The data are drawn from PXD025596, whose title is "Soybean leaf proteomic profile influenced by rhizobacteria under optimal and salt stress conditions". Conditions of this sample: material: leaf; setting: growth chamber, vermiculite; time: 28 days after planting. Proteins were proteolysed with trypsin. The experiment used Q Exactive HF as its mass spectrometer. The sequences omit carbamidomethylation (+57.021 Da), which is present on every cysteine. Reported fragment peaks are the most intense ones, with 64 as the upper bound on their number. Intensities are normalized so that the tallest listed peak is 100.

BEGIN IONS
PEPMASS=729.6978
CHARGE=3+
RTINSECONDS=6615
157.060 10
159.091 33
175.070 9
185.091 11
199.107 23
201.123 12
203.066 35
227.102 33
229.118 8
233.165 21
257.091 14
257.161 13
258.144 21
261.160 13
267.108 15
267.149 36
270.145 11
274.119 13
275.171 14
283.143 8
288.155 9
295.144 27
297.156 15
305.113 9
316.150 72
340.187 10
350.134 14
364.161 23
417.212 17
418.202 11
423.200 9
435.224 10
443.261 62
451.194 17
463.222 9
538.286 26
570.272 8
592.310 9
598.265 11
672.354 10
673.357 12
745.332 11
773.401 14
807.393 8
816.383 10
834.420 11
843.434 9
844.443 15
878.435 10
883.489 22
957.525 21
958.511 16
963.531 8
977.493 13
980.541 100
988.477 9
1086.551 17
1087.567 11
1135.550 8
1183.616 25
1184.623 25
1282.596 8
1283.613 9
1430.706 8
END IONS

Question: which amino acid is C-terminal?
Lysine (K)

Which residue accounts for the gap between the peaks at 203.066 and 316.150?
The interval measures 113.084 and matches leucine or isoleucine (L/I), residue mass 113.084.

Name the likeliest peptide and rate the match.
SDLFFFSPEHPPLTEPAQK
ID confidence: very high, 99%
Close rivals: none

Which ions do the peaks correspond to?
175.070 → a2
203.066 → b2
257.161 → y2-H2O
258.144 → y2-NH3
275.171 → y2
288.155 → a3
297.156 → PAQ internal
316.150 → b3
364.161 → PEH internal
435.224 → a4
443.261 → y4
451.194 → SPEH internal
463.222 → b4
538.286 → PPLTE internal
672.354 → y12^2
673.357 → y6
883.489 → y8
980.541 → y9
1430.706 → y13

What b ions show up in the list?
b2, b3 and b4.

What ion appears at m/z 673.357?
m/z 673.357 represents y6, namely the last 6 residues (TEPAQK), charge 1+.

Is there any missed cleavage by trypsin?
None present.

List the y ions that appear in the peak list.
y2, y4, y6, y8, y9, y12 and y13.